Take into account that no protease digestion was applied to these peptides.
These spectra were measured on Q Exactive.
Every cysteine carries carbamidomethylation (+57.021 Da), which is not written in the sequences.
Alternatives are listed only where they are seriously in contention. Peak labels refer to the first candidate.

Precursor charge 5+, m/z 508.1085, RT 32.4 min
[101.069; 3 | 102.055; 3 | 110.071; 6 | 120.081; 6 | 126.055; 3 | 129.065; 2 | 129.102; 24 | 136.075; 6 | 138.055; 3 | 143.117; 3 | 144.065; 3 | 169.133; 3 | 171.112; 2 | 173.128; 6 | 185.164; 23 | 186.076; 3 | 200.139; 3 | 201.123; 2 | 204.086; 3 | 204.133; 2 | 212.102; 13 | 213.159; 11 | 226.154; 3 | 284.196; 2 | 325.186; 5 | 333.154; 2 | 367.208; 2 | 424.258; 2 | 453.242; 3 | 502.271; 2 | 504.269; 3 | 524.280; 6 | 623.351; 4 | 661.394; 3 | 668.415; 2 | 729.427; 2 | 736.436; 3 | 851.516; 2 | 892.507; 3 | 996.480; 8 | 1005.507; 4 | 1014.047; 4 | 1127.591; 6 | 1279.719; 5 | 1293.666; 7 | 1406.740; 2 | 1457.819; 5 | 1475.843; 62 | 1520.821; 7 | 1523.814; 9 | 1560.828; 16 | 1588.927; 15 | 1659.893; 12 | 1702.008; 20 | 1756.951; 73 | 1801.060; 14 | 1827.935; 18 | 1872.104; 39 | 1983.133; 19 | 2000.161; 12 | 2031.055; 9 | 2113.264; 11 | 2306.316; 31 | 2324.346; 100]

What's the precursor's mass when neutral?
Evaluating 5 × (m/z − 1.00728) gives 2535.506 Da.

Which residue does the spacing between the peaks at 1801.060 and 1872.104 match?
A difference of 71.044 is observed; it matches alanine (A), residue mass 71.037.

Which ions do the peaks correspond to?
{"y2 +GK": 204.133, "y6": 668.415, "y8 +SH": 892.507, "y13": 1475.843, "y14 +L": 1588.927, "y15 +L": 1702.008, "y15++": 851.516, "y16 +V": 1801.060, "y17 +A": 1872.104, "y18 +Q": 2000.161, "y19 +I": 2113.264, "y21 +PN": 2324.346, "b2 +VL": 213.159, "b4 +PN": 424.258, "b7 +IQA": 736.436, "y1-H2O": 129.102, "y9-H2O++": 502.271, "y13-H2O": 1457.819, "y13-H2O++": 729.427, "y18-NH3": 1983.133, "y21-H2O": 2306.316, "a2": 185.164, "internal AV-CO": 143.117, "internal AV": 171.112, "internal KA": 200.139, "internal PN": 212.102, "internal PK": 226.154, "internal AVL": 284.196, "internal LPN": 325.186, "internal PNIQ": 453.242, "internal PNIQA": 524.280, "internal PNIQAV": 623.351, "Q immonium": 101.069, "E immonium": 102.055, "H immonium": 110.071}

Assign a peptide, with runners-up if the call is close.
VLPNIQAVLLPKKTESHHKAKGK [99%]